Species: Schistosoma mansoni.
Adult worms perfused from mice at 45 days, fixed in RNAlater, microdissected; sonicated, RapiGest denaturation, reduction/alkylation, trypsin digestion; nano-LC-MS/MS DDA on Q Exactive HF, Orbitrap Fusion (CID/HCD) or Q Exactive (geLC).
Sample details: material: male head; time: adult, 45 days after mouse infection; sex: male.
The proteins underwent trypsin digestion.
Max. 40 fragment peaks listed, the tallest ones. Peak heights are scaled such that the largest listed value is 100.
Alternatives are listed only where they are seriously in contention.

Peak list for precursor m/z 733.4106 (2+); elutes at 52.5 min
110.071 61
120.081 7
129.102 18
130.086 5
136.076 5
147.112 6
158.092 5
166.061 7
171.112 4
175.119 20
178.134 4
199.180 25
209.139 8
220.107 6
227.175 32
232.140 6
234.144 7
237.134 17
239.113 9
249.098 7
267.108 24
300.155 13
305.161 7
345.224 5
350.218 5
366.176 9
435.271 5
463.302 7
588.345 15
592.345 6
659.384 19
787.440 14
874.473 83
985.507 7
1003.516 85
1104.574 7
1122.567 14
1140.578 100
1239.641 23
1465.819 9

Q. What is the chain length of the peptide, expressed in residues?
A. 14 amino acid residues.

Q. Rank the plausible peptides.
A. ILVHESQAGSVIGR
Match probability: 99%
Not ruled out: -

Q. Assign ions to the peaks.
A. 110.071 is immonium H, 158.092 is y1-NH3, 171.112 is int(IG), 175.119 is y1, 199.180 is a2, 209.139 is int(VH-CO), 227.175 is b2, 232.140 is y2, 237.134 is int(VH), 239.113 is int(HE-CO), 249.098 is int(HE-H2O), 267.108 is int(HE), 345.224 is y3, 350.218 is int(LVH), 366.176 is int(VHE), 463.302 is b4, 588.345 is y6, 592.345 is b5, 659.384 is y7, 787.440 is y8, 874.473 is y9, 985.507 is y10-H2O, 1003.516 is y10, 1104.574 is b11-NH3, 1122.567 is y11-H2O, 1140.578 is y11, 1239.641 is y12, 1465.819 is prec